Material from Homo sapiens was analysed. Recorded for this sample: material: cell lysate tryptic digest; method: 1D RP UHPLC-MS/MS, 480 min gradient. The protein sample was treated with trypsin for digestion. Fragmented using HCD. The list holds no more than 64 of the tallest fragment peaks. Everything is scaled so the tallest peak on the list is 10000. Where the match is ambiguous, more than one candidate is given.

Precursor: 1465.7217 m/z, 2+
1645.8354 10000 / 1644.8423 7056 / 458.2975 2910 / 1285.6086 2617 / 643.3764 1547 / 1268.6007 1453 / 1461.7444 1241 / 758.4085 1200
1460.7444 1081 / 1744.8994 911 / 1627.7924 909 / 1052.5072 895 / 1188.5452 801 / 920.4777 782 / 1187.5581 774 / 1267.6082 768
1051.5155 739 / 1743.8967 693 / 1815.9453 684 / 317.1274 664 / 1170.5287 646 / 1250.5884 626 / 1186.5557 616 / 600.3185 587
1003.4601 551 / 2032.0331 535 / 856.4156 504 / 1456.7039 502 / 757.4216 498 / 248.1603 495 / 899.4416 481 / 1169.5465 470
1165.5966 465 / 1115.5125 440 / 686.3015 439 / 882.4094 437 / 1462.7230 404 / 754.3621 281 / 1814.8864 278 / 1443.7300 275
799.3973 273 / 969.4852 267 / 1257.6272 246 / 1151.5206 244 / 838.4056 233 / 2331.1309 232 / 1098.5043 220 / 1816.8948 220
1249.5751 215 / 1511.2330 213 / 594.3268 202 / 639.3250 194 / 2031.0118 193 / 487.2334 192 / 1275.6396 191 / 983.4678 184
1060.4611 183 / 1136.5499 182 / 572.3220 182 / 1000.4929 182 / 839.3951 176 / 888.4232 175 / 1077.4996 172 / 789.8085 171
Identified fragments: y2 +TK (248.1603), y4 +PI (458.2975), y6 +GQ (643.3764), y7 +N[Deamidated] (758.4085), y9 +MY (1052.5072), y10 +I (1165.5966), y13 +PAQ (1461.7444), y15 +PS (1645.8354), y16 +V (1744.8994), y17 +A (1815.9453), y19 +TD (2032.0331), y22 +GNQ (2331.1309), b3 +MGQ (317.1274), b5 +LG (487.2334), b6 +L (600.3185), b9 +GNQ (899.4416), b10 +T (1000.4929), b11 +D (1115.5125), b12 +A (1186.5557), b13 +V (1285.6086), y11-H2O (1275.6396), y13-H2O (1443.7300), b7-H2O (639.3250), b8-NH3 (754.3621), b9-NH3 (882.4094), b10-NH3 (983.4678), b11-NH3 (1098.5043), b13-H2O (1267.6082), b13-NH3 (1268.6007), a6 (572.3220), a13 (1257.6272), p-H2O^2 (1456.7039), internal-PSPAQI (594.3268), b12 iso1 (1187.5581)
Match: MGQLGLGNQTDAVPSPAQIMYN[Deamidated]GQPITK [0.90] / MGQLGLGNQTDAVPSPAQ[Deamidated]IMYNGQPITK [0.05]
These differ only in where the modification sits.
Chemical formula: C126H204N34O42S2
Theoretical neutral mass: 2929.4314 Da
Share of listed intensity explained: 63%
Source protein: Protein RCC2 (RCC2, Q9P258)
Residues: 231-258
Neutral mass: 2929.429 Da